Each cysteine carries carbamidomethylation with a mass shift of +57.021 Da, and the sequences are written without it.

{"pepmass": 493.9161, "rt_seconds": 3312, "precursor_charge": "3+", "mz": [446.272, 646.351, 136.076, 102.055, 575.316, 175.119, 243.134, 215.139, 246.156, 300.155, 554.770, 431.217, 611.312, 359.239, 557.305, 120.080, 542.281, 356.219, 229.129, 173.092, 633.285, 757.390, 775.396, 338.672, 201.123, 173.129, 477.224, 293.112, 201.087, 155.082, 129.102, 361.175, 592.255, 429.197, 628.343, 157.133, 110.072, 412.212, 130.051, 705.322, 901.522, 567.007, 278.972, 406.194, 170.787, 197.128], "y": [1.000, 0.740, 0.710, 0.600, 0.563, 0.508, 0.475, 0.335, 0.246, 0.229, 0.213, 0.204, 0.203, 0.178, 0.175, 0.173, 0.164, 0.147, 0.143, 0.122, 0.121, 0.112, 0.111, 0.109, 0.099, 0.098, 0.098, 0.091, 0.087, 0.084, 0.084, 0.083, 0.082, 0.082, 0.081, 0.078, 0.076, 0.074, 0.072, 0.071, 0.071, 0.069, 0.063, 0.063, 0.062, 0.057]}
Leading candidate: LELADYEAESLAR
ID confidence: confident, 99%
Mods: none
Elemental formula: C64H102N16O24
Calculated mass: 1478.7253 Da
Bonds covered: 10 of 12
Order not shown by the fragments: L1-E2, A4-D5
Labelled peaks: {"Imm-E": 102.055, "Imm-Y": 136.076, "int. EA-CO": 173.092, "int. SL-CO": 173.129, "y1+": 175.119, "int. EA": 201.087, "int. SL": 201.123, "a2+": 215.139, "y2-NH3+": 229.129, "b2+": 243.134, "y2+": 246.156, "int. YE": 293.112, "int. LAD": 300.155, "b3+": 356.219, "y3+": 359.239, "int. ELAD": 429.197, "y4+": 446.272, "b5+": 542.281, "y5-H2O+": 557.305, "y5+": 575.316, "y6-H2O+": 628.343, "y6+": 646.351, "y7-H2O+": 757.390, "y7+": 775.396}

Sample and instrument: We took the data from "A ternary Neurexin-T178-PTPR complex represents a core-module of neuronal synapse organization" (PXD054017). The study's record names Mus musculus and Rattus norvegicus. Proteins were cut into peptides with trypsin.